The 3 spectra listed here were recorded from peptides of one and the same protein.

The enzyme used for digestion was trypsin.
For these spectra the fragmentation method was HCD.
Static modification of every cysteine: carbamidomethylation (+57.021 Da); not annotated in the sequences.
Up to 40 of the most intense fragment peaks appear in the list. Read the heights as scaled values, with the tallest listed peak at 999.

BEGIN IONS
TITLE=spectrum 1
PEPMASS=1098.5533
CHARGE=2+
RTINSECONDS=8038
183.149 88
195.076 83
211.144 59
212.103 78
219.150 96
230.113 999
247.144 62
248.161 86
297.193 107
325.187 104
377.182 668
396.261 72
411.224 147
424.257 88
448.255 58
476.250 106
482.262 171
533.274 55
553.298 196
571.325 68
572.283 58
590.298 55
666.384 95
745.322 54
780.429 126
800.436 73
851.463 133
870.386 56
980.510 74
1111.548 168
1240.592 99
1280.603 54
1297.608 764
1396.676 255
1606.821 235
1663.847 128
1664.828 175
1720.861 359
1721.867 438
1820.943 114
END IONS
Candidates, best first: {"TQFVGGPIVGEMEANLAAYTK": 0.99}
Interpreted peaks: int. PI-28 183.149 | int. PI 211.144 | b2-18 212.103 | int. FV-28 219.150 | b2 230.113 | int. FV 247.144 | y2 248.161 | int. GGPI 325.187 | b3 377.182 | y3 411.224 | a4 448.255 | b4 476.250 | y4 482.262 | b5 533.274 | y5 553.298 | b6-18 572.283 | b6 590.298 | y6 666.384 | y7 780.429 | b8 800.436 | y8 851.463 | y9 980.510 | y10 1111.548 | y11 1240.592 | y12-17 1280.603 | y12 1297.608 | y13 1396.676 | y15 1606.821 | y16 1663.847 | y17 1720.861 | y17+i 1721.867

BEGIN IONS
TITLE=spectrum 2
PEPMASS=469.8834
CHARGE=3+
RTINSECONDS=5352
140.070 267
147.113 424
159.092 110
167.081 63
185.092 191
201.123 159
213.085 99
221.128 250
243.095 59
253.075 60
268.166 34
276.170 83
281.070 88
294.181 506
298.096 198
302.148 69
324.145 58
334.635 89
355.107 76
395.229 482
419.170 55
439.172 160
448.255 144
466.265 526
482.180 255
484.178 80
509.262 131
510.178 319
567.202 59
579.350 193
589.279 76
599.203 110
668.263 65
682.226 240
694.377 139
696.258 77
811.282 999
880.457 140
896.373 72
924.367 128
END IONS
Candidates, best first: {"ETCHWDLATFK": 0.99}
Interpreted peaks: y1 147.113 | imm. W 159.092 | b2-18 213.085 | y2-18 276.170 | y2 294.181 | int. CH 298.096 | int. HW 324.145 | y3 395.229 | int. HWD 439.172 | y4-18 448.255 | y4 466.265 | int. CHW 484.178 | y8(2+) 509.262 | b4-18 510.178 | y5 579.350 | y9(2+) 589.279 | int. CHWD 599.203 | y6 694.377 | b5-18 696.258 | b6-18 811.282 | y7 880.457 | b7-18 924.367

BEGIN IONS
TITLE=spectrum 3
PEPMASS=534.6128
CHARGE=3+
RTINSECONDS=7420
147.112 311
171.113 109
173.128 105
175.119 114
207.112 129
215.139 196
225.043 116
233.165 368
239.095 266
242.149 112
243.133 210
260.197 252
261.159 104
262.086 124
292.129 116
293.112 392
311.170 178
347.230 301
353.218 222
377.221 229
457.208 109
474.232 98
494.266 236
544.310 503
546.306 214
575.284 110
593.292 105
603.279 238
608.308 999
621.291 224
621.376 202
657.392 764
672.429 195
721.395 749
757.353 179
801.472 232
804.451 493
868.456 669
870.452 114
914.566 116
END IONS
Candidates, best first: {"IGAYESLFLNM[Oxidation]SLK": 0.99}
Interpreted peaks: y1 147.112 | b2 171.113 | b3 242.149 | y2 260.197 | int. GAY 292.129 | y3 347.230 | y4 494.266 | y5-64 544.310 | a6 593.292 | b6-18 603.279 | y5 608.308 | b6 621.291 | y6-64 657.392 | y6 721.395 | y7 868.456

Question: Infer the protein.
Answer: Pyridoxal phosphate-dependent aminotransferase (B9G79_07925, A0A1Z3N7P2, Bdellovibrio bacteriovorus).

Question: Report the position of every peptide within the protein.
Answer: TQFVGGPIVGEMEANLAAYTK (33-53), ETCHWDLATFK (111-121), IGAYESLFLNMSLK (236-249).

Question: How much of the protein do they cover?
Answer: Coverage = 46/372 residues = 12%.